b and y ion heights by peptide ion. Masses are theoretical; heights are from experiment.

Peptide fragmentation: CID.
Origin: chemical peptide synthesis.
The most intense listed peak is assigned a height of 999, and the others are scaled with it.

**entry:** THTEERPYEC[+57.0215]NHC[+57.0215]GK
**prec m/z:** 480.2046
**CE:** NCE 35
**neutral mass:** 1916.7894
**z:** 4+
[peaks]
560.568 : 999 <y13^3>
239.114 : 301 <b2>
469.204 : 176 <b4>
591.235 : 127 <b14^3>
483.871 : 105 <y11^3>
526.886 : 98 <y12^3>
582.732 : 96 <y9^2>
364.165 : 93 <y3>
725.304 : 90 <y11^2>
440.857 : 74 <y10^3>
388.152 : 71 <y6^2>
572.228 : 66 <b13^3>
572.257 : 66 <b9^2>
652.272 : 55 <b10^2>
501.224 : 50 <y4>
251.116 : 42 <y4^2>
615.267 : 39 <y5>
598.247 : 37 <b5>
518.885 : 36 <b12^3>
377.678 : 34 <b6^2>
660.782 : 33 <y10^2>
435.184 : 30 <b10^3>
204.134 : 27 <y2>
775.297 : 26 <y6>
340.162 : 23 <b3>
534.205 : 22 <y8^2>
507.736 : 21 <b8^2>
789.825 : 17 <y12^2>
709.294 : 14 <b11^2>
308.137 : 13 <y5^2>
777.823 : 7 <b12^2>
147.113 : 6 <y1>
754.348 : 6 <b6>
167.746 : 6 <y4^3>
426.204 : 5 <b7^2>
381.840 : 4 <b9^3>
904.340 : 4 <y7>
299.627 : 4 <b5^2>
170.584 : 3 <b3^2>
235.106 : 3 <b4^2>
284.472 : 3 <b7^3>
840.349 : 2 <y13^2>
252.121 : 2 <b6^3>
1067.403 : 1 <y8>
886.349 : 1 <b14^2>
1164.456 : 1 <y9>
182.586 : 1 <y3^2>
$$$$

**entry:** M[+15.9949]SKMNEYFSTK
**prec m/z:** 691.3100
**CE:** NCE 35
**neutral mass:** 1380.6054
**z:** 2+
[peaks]
1019.450 : 999 <y8>
574.276 : 796 <y9^2>
888.410 : 684 <y7>
645.324 : 669 <y5>
482.261 : 346 <y4>
737.296 : 253 <b6>
335.193 : 251 <y3>
1047.427 : 228 <b8>
774.367 : 223 <y6>
900.359 : 211 <b7>
510.229 : 207 <y8^2>
618.257 : 199 <b10^2>
1147.545 : 157 <y9>
494.210 : 154 <b4>
1235.507 : 140 <b10>
248.160 : 134 <y2>
1134.459 : 100 <b9>
608.253 : 80 <b5>
363.170 : 78 <b3>
235.075 : 56 <b2>
1234.577 : 46 <y10>
444.709 : 44 <y7^2>
323.166 : 28 <y5^2>
450.683 : 25 <b7^2>
524.217 : 22 <b8^2>
369.151 : 1 <b6^2>
$$$$

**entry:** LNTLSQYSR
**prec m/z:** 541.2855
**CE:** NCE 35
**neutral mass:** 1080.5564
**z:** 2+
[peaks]
640.305 : 999 <y5>
854.437 : 748 <y7>
753.389 : 328 <y6>
228.134 : 260 <b2>
425.214 : 214 <y3>
329.182 : 195 <b3>
442.266 : 156 <b4>
553.273 : 153 <y4>
262.151 : 115 <y2>
484.743 : 61 <y8^2>
657.357 : 53 <b6>
968.480 : 47 <y8>
820.420 : 43 <b7>
907.452 : 38 <b8>
427.722 : 35 <y7^2>
529.298 : 31 <b5>
175.119 : 15 <y1>
277.140 : 1 <y4^2>
$$$$

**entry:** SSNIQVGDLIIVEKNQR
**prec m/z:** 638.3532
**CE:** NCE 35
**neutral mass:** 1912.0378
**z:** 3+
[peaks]
756.431 : 999 <y13^2>
692.401 : 423 <y12^2>
869.970 : 291 <b16^2>
869.994 : 291 <y15^2>
812.973 : 290 <y14^2>
402.198 : 96 <b4>
642.867 : 73 <y11^2>
629.325 : 65 <b6>
748.920 : 61 <b14^2>
289.114 : 51 <b3>
773.426 : 37 <y6>
530.257 : 30 <b5>
886.510 : 28 <y7>
674.358 : 23 <y5>
545.315 : 21 <y4>
614.356 : 18 <y10^2>
443.759 : 18 <y7^2>
417.220 : 15 <y3>
556.843 : 15 <y9^2>
500.301 : 14 <y8^2>
387.217 : 12 <y6^2>
913.510 : 7 <y16^2>
1027.542 : 6 <b10>
914.458 : 5 <b9>
686.347 : 4 <b7>
337.683 : 3 <y5^2>
999.595 : 3 <y8>
273.161 : 2 <y4^2>
801.374 : 2 <b8>
303.178 : 2 <y2>
805.941 : 2 <b15^2>
1112.679 : 1 <y9>
1368.737 : 1 <b13>
1140.626 : 1 <b11>
1239.694 : 1 <b12>
1284.727 : 1 <y11>
209.114 : 1 <y3^2>
$$$$

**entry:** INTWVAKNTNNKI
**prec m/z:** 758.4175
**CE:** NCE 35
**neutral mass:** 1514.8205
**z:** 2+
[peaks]
488.283 : 999 <y4>
594.330 : 613 <y10^2>
703.373 : 448 <y6>
701.875 : 380 <y12^2>
902.505 : 332 <y8>
329.182 : 253 <b3>
685.367 : 219 <b6>
1001.574 : 192 <y9>
589.330 : 168 <y5>
374.240 : 165 <y3>
1256.638 : 156 <b11>
515.261 : 146 <b4>
831.468 : 144 <y7>
614.330 : 118 <b5>
692.870 : 110 <b12^2>
1142.595 : 73 <b10>
813.462 : 72 <b7>
501.291 : 64 <y9^2>
1187.653 : 63 <y10>
407.235 : 56 <b7^2>
1028.552 : 54 <b9>
464.256 : 50 <b8^2>
260.197 : 50 <y2>
228.134 : 48 <b2>
416.238 : 39 <y7^2>
1288.701 : 34 <y11>
927.505 : 31 <b8>
1402.744 : 7 <y12>
$$$$

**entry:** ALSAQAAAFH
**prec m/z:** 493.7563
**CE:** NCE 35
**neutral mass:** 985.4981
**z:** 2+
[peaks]
802.384 : 999 <y8>
516.257 : 393 <y5>
374.182 : 382 <y3>
401.696 : 328 <y8^2>
644.315 : 311 <y6>
445.219 : 280 <y4>
613.330 : 263 <b7>
185.128 : 184 <b2>
715.352 : 169 <y7>
542.293 : 141 <b6>
471.256 : 121 <b5>
458.238 : 91 <y9^2>
303.145 : 85 <y2>
272.160 : 79 <b3>
322.661 : 70 <y6^2>
684.367 : 62 <b8>
343.198 : 56 <b4>
831.436 : 47 <b9>
156.077 : 41 <y1>
358.180 : 40 <y7^2>
915.468 : 1 <y9>
$$$$

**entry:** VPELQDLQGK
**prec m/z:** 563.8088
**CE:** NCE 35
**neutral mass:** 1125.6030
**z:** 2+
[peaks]
514.275 : 999 <y9^2>
930.489 : 114 <y8>
801.446 : 109 <y7>
688.362 : 91 <y6>
445.277 : 82 <y4>
682.341 : 53 <b6>
1027.542 : 34 <y9>
326.171 : 28 <b3>
923.483 : 27 <b8>
204.134 : 24 <y2>
197.128 : 22 <b2>
439.255 : 21 <b4>
332.193 : 18 <y3>
795.425 : 10 <b7>
980.505 : 7 <b9>
465.748 : 3 <y8^2>
344.685 : 3 <y6^2>
567.314 : 2 <b5>
560.304 : 1 <y5>
$$$$